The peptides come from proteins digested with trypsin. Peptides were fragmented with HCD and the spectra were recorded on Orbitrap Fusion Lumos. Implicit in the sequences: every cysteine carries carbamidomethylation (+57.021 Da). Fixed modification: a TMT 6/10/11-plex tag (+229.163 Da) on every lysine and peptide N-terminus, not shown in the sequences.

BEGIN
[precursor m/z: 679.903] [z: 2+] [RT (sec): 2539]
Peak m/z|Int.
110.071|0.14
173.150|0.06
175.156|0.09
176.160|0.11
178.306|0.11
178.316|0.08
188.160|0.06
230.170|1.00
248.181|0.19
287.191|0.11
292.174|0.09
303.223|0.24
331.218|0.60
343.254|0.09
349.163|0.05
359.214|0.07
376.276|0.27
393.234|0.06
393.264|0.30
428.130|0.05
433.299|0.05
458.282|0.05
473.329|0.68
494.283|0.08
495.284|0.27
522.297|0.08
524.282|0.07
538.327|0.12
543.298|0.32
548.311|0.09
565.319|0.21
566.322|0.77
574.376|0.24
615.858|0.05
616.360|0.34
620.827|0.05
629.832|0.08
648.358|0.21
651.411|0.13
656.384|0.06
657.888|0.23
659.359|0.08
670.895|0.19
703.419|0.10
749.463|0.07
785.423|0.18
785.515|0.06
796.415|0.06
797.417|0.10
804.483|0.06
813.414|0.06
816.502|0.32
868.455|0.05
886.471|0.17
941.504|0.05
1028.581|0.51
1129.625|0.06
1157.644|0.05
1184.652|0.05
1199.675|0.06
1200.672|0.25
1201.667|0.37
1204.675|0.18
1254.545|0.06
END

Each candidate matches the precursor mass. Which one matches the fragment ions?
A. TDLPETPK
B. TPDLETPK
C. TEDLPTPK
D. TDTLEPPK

B = TPDLETPK.

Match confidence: firm
Assignments: 230.170 (whole tag), 303.223 (a1), 331.218 (b1), 376.276 (y1), 473.329 (y2), 543.298 (b3), 574.376 (y3), 656.384 (b4), 670.895 (p-H2O++), 703.419 (y4), 785.423 (b5), 816.502 (y5), 868.455 (b6-H2O), 886.471 (b6), 1028.581 (y7)